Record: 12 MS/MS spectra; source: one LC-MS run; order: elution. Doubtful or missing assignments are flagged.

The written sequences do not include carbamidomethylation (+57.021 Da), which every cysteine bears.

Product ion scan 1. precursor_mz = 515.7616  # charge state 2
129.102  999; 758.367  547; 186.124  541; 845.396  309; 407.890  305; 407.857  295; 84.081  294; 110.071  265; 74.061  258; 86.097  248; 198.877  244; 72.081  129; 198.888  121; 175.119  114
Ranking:
#1 GKSPEDLER (confidence 85%)
Modified residues: none
Chemical formula: C42H71N13O17
Cleavage: one end was not made by the enzyme
Assigned peaks: Imm-K-NH3 at 84.081 | Imm-L/I at 86.097 | y(1) at 175.119 | b(2) at 186.124 | y(6) at 758.367 | y(7) at 845.396

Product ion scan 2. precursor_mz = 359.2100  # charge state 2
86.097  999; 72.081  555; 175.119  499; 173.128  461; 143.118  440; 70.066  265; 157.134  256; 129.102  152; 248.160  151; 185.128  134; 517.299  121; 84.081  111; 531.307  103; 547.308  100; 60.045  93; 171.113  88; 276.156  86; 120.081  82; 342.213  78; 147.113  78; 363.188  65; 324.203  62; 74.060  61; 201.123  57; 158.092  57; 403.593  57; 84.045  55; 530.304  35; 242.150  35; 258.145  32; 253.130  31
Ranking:
#1 AVALDTK (confidence 70%)
Assigned peaks: Imm-V at 72.081 | Imm-T at 74.060 | Imm-K-NH3 at 84.081 | Imm-L/I at 86.097 | y(1)-H2O at 129.102 | a(2) at 143.118 | y(1) at 147.113 | int(AL-CO) at 157.134 | b(2) at 171.113 | int(AL) at 185.128 | b(3) at 242.150 | y(2) at 248.160 | y(3) at 363.188 | y(5) at 547.308

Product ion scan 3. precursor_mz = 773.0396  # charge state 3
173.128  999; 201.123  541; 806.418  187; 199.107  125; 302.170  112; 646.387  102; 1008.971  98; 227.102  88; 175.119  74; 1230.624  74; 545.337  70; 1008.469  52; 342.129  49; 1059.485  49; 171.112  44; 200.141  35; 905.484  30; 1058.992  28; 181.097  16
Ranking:
#1 TVTPEDQCRPNNVCTGVLTR (confidence 90%)
Modified residues: only the fixed ones
Chemical formula: C93H157N31O34S2
Cleavage: one end was not made by the enzyme
Assigned peaks: int(TP-CO) at 171.112 | a(2) at 173.128 | y(1) at 175.119 | int(TP-H2O) at 181.097 | int(TP) at 199.107 | b(2) at 201.123 | int(PE) at 227.102 | b(3) at 302.170 | int(PED) at 342.129 | y(5) at 545.337 | y(6) at 646.387 | y(7) at 806.418 | y(8) at 905.484 | y(17)²⁺ at 1008.469 | y(17)²⁺+i at 1008.971 | y(18)²⁺ at 1058.992 | y(18)²⁺+i at 1059.485 | y(11) at 1230.624

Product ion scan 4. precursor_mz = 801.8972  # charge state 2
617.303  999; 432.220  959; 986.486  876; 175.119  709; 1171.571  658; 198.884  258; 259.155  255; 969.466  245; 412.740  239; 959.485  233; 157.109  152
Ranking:
#1 RFPTDQLTPDQER (confidence 90%)
Modified residues: none
Chemical formula: C68H107N21O24
Cleavage: one end was not made by the enzyme
Assigned peaks: y(1)-H2O at 157.109 | y(1) at 175.119 | y(3) at 432.220 | b(5) at 617.303 | b(8) at 959.485 | y(8)-NH3 at 969.466 | y(8) at 986.486 | b(10) at 1171.571

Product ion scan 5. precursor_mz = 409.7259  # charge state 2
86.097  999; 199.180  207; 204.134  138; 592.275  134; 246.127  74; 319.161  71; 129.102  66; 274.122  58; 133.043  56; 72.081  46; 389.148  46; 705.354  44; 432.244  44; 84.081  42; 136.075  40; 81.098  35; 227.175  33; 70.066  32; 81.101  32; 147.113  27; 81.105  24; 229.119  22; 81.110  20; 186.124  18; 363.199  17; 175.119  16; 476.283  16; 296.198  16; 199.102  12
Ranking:
#1 LLCLDGK (confidence 99%)
Modified residues: only the fixed ones
Chemical formula: C35H63N9O11S
Cleavage: one end was not made by the enzyme
Assigned peaks: Imm-K-NH3 at 84.081 | Imm-L/I at 86.097 | y(1)-H2O at 129.102 | Imm-C(cam) at 133.043 | y(1) at 147.113 | y(2)-H2O at 186.124 | a(2) at 199.180 | y(2) at 204.134 | b(2) at 227.175 | int(LD) at 229.119 | int(LC-CO) at 246.127 | int(LC) at 274.122 | y(3) at 319.161 | int(CLD) at 389.148 | y(4) at 432.244 | y(5) at 592.275 | y(6) at 705.354

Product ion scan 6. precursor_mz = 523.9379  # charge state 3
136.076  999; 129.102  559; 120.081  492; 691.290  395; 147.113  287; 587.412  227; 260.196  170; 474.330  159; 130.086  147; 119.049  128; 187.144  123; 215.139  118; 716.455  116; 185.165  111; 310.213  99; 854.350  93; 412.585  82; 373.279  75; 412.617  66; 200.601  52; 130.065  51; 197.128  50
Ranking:
#1 KSDTSGDYEITLLK (confidence 99%)
Modified residues: none
Chemical formula: C68H112N16O26
Cleavage: one end was not made by the enzyme
Assigned peaks: y(1)-H2O at 129.102 | y(1)-NH3 at 130.086 | Imm-Y at 136.076 | y(1) at 147.113 | y(3)²⁺ at 187.144 | int(IT-H2O) at 197.128 | int(IT) at 215.139 | y(2) at 260.196 | y(3) at 373.279 | y(4) at 474.330 | y(5) at 587.412 | b(7) at 691.290 | y(6) at 716.455 | b(8) at 854.350

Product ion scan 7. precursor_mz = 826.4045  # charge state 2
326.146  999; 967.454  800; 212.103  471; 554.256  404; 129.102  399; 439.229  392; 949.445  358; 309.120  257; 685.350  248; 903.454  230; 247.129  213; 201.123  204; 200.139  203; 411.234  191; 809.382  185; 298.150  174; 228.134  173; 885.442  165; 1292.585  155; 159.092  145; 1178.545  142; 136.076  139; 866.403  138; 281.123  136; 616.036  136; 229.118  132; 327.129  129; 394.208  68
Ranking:
#1 KLM(ox)EQYGTPNNIDI (confidence 90%)
Modified residues: oxidation on M3
Chemical formula: C71H114N18O25S
Cleavage: one end was not made by the enzyme
Assigned peaks: Imm-Y at 136.076 | y(2)-H2O at 229.118 | y(2) at 247.129 | int(PNN) at 326.146 | int(PNNI) at 439.229 | int(PNNID) at 554.256 | y(6) at 685.350 | b(6) at 809.382 | b(7) at 866.403 | b(8)-CH4SO at 903.454 | b(8)-H2O at 949.445 | b(8) at 967.454 | b(10) at 1178.545 | b(11) at 1292.585

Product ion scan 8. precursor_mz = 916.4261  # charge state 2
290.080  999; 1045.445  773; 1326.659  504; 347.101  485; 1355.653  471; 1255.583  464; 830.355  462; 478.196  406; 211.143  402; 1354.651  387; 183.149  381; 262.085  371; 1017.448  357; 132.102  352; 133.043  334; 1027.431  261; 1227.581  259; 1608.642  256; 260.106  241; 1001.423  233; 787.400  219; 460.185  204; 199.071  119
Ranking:
#1 RGGICNGDGGTPLVCEGL (confidence 90%)
Modified residues: only the fixed ones
Chemical formula: C73H122N24O27S2
Cleavage: one end was not made by the enzyme
Assigned peaks: y(1) at 132.102 | Imm-C(cam) at 133.043 | int(CEG) at 347.101 | y(4)-H2O at 460.185 | y(4) at 478.196 | y(7) at 787.400 | b(8) at 830.355 | a(11) at 1017.448 | b(11)-H2O at 1027.431 | b(11) at 1045.445 | a(13) at 1227.581 | b(13) at 1255.583 | a(14) at 1326.659 | b(14) at 1354.651 | b(14)+i at 1355.653

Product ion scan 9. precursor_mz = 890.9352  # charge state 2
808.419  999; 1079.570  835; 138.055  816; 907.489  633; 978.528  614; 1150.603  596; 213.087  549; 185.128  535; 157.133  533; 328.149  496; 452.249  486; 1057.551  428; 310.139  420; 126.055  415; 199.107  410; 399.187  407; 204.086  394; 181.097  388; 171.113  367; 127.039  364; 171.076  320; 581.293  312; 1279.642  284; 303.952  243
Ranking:
#1 TSDPTEATAVGAVEASFK (confidence 90%)
Modified residues: none
Chemical formula: C76H121N19O30
Cleavage: one end was not made by the enzyme
Assigned peaks: b(2)-H2O at 171.076 | int(AV) at 171.113 | int(PT-H2O) at 181.097 | int(PT) at 199.107 | int(DP) at 213.087 | int(PTE-H2O) at 310.139 | int(PTE) at 328.149 | int(PTEA) at 399.187 | y(4) at 452.249 | y(5) at 581.293 | y(8) at 808.419 | y(9) at 907.489 | y(10) at 978.528 | y(11) at 1079.570 | y(12) at 1150.603 | y(13) at 1279.642

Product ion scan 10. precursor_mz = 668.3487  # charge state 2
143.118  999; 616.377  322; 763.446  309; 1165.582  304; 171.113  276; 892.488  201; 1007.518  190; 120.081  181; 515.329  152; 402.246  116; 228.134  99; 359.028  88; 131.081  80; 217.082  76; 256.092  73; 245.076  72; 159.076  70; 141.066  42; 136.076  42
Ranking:
#1 GIGTDEFTLNRI (confidence 99%)
Modified residues: none
Chemical formula: C58H94N16O20
Cleavage: one end was not made by the enzyme
Assigned peaks: Imm-F at 120.081 | int(GT-CO) at 131.081 | int(GT-H2O) at 141.066 | a(2) at 143.118 | int(GT) at 159.076 | b(2) at 171.113 | int(TD) at 217.082 | b(3) at 228.134 | int(DE) at 245.076 | y(3) at 402.246 | y(4) at 515.329 | y(5) at 616.377 | y(6) at 763.446 | y(7) at 892.488 | y(8) at 1007.518 | y(10) at 1165.582

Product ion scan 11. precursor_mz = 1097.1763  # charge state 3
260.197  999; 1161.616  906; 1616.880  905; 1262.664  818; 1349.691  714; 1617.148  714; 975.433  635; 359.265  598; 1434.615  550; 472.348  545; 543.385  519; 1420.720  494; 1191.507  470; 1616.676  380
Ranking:
#1 KCN(deam)QWSGLSEGSVTCSSASTTEDCIALVLK (confidence 60%)
#2 KCNQ(deam)WSGLSEGSVTCSSASTTEDCIALVLK (confidence 20%)
Assigned peaks for the first candidate: y(2) at 260.197 | y(3) at 359.265 | y(4) at 472.348 | y(5) at 543.385 | b(8) at 975.433 | y(10) at 1161.616 | b(10) at 1191.507 | y(11) at 1262.664 | y(12) at 1349.691 | y(13) at 1420.720

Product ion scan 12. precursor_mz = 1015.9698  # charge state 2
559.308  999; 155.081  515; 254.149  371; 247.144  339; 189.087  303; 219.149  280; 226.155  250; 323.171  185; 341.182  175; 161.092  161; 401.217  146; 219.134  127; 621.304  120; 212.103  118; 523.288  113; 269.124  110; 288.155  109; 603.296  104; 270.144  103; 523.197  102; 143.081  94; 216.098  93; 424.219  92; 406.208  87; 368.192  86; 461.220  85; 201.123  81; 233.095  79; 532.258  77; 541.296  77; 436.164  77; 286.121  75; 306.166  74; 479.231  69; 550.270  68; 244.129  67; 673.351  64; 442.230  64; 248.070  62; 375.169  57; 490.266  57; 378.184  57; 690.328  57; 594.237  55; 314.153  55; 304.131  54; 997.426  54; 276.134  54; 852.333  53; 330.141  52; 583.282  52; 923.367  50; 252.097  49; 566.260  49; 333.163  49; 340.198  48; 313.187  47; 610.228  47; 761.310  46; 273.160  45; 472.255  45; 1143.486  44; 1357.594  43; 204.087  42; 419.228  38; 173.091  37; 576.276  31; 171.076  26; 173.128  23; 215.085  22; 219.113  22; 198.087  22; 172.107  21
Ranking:
#1 FVMTAASCFQSQNPGVSTV (confidence 99%)
Modified residues: only the fixed ones
Chemical formula: C87H135N23O29S2
Cleavage: one end was not made by the enzyme
Assigned peaks: y(2)-H2O at 201.123 | y(2) at 219.134 | a(2) at 219.149 | int(TAA) at 244.129 | b(2) at 247.144 | int(PGV) at 254.149 | int(NPG) at 269.124 | int(MTA-H2O) at 286.121 | y(3)-H2O at 288.155 | int(MTA) at 304.131 | y(3) at 306.166 | int(SQN) at 330.141 | int(PGVS) at 341.182 | int(NPGV) at 368.192 | int(MTAA) at 375.169 | b(3) at 378.184 | int(CFQ) at 436.164 | int(PGVST) at 442.230 | b(4)-H2O at 461.220 | b(4) at 479.231 | int(SCFQ) at 523.197 | b(5)-H2O at 532.258 | y(6)-H2O at 541.296 | b(5) at 550.270 | y(6) at 559.308 | b(6)-H2O at 603.296 | b(6) at 621.304 | y(7) at 673.351 | b(7)-H2O at 690.328 | b(9)-H2O at 997.426 | b(10) at 1143.486

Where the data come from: This sample is of Homo sapiens origin. Neutrophils in RPMI with 2% AB serum stimulated 4 h; NETs released by micrococcal nuclease, captured on Strataclean beads, on-bead trypsin digestion; nanoLC C18 1 h gradient, Q Exactive HF positive DDA top-10 HCD, label-free quantification. The sample: material: neutrophil extracellular trap proteins (nuclease-released); treatment: PMA (phorbol 12-myristate 13-acetate); dose: 50 nM; time: 4 h stimulation; medium: RPMI 1640 with 2% human AB serum. Cleaved with trypsin.